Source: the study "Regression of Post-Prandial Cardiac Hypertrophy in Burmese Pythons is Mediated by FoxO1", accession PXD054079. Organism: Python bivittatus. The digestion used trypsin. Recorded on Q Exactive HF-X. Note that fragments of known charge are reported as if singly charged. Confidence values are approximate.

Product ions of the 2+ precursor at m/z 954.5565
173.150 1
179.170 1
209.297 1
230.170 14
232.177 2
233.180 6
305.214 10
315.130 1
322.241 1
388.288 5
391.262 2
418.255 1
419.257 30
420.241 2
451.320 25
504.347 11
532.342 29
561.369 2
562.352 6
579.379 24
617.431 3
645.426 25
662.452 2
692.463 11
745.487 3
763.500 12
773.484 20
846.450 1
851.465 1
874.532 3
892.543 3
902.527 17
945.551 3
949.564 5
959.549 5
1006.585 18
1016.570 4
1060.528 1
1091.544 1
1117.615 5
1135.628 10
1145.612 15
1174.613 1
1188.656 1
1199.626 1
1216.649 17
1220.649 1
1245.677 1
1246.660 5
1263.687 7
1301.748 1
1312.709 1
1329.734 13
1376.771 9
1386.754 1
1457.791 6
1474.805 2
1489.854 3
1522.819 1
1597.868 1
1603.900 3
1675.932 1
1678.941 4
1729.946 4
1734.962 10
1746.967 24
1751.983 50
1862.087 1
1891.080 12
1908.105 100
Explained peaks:
451.320	y1 +K[TMTpro]
579.379	y2 +Q
692.463	y3 +I
763.500	y4 +A
892.543	y5 +E
949.564	y6 +G
1006.585	y7 +G
1135.628	y8 +E
1263.687	y9 +Q
1376.771	y10 +L
1489.854	y11 +I
419.257	b1 +[TMTpro]-N
532.342	b2 +I
645.426	b3 +L
773.484	b4 +Q
902.527	b5 +E
959.549	b6 +G
1016.570	b7 +G
1145.612	b8 +E
1216.649	b9 +A
1329.734	b10 +I
1457.791	b11 +Q
561.369	y2-H2O
562.352	y2-NH3
745.487	y4-H2O
874.532	y5-H2O
1117.615	y8-H2O
1245.677	y9-H2O
1246.660	y9-NH3
1199.626	b9-NH3
1312.709	b10-NH3
391.262	a1
504.347	a2
617.431	a3
1188.656	a9
945.551	p-H2O++
1908.105	p
315.130	int(QEG)
305.214	cleaved tag
Proposed peptides:
#1 [TMTpro]-NILQEGGEAIQK[TMTpro] (0.99)
PTMs: a TMTpro tag on the N-terminus and a TMTpro tag on K12
Molecular formula: C71[13C]14H144N18[15N]4O26
Mass error: +0.6 ppm
Matched intensity: 75%
Bond coverage: 11 of 11
Source protein: m7GpppX diphosphatase (DCPS, A0A9F2KUM8)
Neutral mass: 1907.098 Da